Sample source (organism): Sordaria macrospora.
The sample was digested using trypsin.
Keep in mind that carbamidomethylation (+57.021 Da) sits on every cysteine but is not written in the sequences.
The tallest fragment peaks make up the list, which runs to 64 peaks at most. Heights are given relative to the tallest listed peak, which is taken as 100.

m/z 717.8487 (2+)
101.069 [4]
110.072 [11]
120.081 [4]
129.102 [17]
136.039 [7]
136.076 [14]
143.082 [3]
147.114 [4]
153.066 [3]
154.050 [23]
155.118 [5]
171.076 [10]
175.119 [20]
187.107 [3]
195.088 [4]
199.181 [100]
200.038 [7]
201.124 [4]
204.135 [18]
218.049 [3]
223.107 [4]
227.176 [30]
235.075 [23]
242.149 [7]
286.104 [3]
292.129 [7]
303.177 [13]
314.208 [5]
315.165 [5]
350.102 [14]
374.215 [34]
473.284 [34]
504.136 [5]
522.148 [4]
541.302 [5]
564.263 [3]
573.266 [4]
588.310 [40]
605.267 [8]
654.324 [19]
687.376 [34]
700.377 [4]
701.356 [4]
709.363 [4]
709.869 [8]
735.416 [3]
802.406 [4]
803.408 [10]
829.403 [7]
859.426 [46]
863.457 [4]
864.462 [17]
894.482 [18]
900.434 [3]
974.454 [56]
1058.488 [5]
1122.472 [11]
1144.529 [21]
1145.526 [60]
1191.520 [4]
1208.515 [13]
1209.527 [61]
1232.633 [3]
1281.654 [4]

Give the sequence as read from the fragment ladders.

Converting the precursor at m/z 717.8487 (2+) to neutral mass gives 1433.683 Da.

y ladder, starting at 19.018 for water plus a proton, read from the C-terminus:
y1 175.119: +156.101 = R
y2 303.177: +128.058 = Q
y3 374.215: +71.038 = A
y4 473.284: +99.069 = V
y5 588.310: +115.026 = D
y6 687.376: +99.066 = V
y7 802.406: +115.030 = D
y8 859.426: +57.020 = G
y9 974.454: +115.028 = D
y11 1208.515: +234.061 = possibly M(+15.99) + S (order not shown)
Subtracting the last y ion from MH+: 226.18 = possibly L/I + L/I

With a proton (1.007) as the starting point, the b ladder from the N-terminus reads:
b2 227.176: +226.169 = possibly L/I + L/I
b3 314.208: +87.032 = S

Across the two ladders, b 314.208 to the complement of y 974.454: 147.04 = M(+15.99)

Result: <226.169>SM(+15.99)DGDVDVAQR, incomplete where a mass is shown.

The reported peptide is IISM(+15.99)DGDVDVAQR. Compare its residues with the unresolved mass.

Gap 226.169 -> II (226.168)
The whole peptide comes to 1433.682 Da, against 1433.683 measured.

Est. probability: 0.99
Peak annotations:
* 101.069 = imm(Q)
* 175.119 = y1
* 199.181 = a2
* 201.124 = int. IS
* 227.176 = b2
* 235.075 = int. SM(+15.99)
* 303.177 = y2
* 314.208 = b3
* 350.102 = int. SM(+15.99)D
* 374.215 = y3
* 473.284 = y4
* 588.310 = y5
* 687.376 = y6
* 802.406 = y7
* 859.426 = y8
* 974.454 = y9
* 1144.529 = y11-CH4SO
* 1208.515 = y11